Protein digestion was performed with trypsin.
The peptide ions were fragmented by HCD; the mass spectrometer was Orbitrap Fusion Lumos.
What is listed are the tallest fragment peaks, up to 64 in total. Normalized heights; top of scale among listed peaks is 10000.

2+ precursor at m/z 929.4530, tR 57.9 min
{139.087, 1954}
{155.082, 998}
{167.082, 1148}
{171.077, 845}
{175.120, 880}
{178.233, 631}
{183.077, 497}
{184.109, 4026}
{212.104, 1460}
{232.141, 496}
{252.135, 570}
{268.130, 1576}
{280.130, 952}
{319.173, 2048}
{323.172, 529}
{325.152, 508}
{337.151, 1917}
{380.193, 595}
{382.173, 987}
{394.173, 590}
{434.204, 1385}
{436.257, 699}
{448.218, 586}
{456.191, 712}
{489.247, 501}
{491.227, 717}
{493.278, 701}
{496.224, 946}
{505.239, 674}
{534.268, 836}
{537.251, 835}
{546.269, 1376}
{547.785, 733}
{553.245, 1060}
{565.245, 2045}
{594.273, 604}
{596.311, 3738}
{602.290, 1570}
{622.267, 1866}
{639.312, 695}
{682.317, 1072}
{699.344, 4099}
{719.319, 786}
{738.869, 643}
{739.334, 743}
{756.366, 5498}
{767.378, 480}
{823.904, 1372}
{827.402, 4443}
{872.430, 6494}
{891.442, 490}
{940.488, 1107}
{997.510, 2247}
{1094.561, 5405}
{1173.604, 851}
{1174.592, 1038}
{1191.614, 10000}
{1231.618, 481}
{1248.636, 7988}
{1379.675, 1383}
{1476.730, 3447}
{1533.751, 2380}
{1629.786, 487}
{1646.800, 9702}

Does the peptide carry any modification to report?
Yes: carbamidomethylation on the N-terminus and oxidation on P3.

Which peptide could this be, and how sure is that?
- [Carbamidomethyl]-GPP[Oxidation]GPMGPPGLAGPPGESGR - 90%

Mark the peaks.
| m/z | ion |
|---|---|
| 155.082 | GP internal |
| 171.077 | P[Oxidation]G internal |
| 175.120 | y1 |
| 184.109 | a2 |
| 212.104 | b2 |
| 232.141 | y2 |
| 252.135 | GPP internal |
| 268.130 | PP[Oxidation]G internal |
| 319.173 | y3 |
| 323.172 | AGPP internal |
| 325.152 | b3 |
| 382.173 | b4 |
| 436.257 | PPGLA internal |
| 448.218 | y4 |
| 456.191 | P[Oxidation]GPMG internal |
| 493.278 | PPGLAG internal |
| 496.224 | PP[Oxidation]GPM internal |
| 505.239 | y5 |
| 537.251 | PMGPPG internal |
| 547.785 | y12 2+ |
| 553.245 | PP[Oxidation]GPMG internal |
| 596.311 | y13 2+ |
| 602.290 | y6 |
| 682.317 | y7-NH3 |
| 699.344 | y7 |
| 738.869 | y16 2+ |
| 739.334 | y8-NH3 |
| 756.366 | y8 |
| 767.378 | y17 2+ |
| 823.904 | y18 2+ |
| 827.402 | y9 |
| 872.430 | y19 2+ |
| 940.488 | y10 |
| 997.510 | y11 |
| 1094.561 | y12 |
| 1173.604 | y13-H2O |
| 1174.592 | y13-NH3 |
| 1191.614 | y13 |
| 1231.618 | y14-NH3 |
| 1248.636 | y14 |
| 1379.675 | y15 |
| 1476.730 | y16 |
| 1533.751 | y17 |
| 1629.786 | y18-NH3 |
| 1646.800 | y18 |

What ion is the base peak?
The m/z 1191.614 peak is y13, meaning the last 13 residues (PPGLAGPPGESGR), charge 1+.

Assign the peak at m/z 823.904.
m/z 823.904 is assigned as y18 2+, that is, the last 18 residues (PGPMGPPGLAGPPGESGR), charge 2+.